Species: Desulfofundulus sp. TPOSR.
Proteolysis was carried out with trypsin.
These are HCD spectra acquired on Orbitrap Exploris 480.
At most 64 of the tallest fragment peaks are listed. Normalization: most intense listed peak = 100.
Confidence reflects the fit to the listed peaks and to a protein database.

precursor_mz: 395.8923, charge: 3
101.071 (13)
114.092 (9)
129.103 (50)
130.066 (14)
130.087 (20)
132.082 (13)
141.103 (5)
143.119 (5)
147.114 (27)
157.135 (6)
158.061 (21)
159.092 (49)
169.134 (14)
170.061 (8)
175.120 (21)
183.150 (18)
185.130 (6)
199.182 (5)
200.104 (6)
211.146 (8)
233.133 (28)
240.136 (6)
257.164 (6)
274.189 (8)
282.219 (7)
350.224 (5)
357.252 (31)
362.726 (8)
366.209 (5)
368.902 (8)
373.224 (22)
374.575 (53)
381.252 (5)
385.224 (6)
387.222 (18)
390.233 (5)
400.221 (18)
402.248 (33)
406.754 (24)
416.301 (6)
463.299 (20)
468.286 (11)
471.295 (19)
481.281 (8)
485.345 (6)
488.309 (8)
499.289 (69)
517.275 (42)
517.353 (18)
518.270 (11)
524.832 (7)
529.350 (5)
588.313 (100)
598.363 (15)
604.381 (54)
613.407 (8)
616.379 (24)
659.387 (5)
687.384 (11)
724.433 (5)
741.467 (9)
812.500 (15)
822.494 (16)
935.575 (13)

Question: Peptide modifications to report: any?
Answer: Modifications to report: none.

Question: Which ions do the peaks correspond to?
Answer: y1 = 175.120, y2 = 274.189, y3 = 402.248, y4 = 517.275, y5 = 588.313, y6 = 687.384, b4 = 400.221, b5 = 499.289, b6 = 598.363, y2-17 = 257.164, y3-17 = 385.224, b5-18 = 481.281, a5 = 471.295, Imm-Q = 101.071

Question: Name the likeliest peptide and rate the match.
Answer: KAAEVVADQVR [0.99]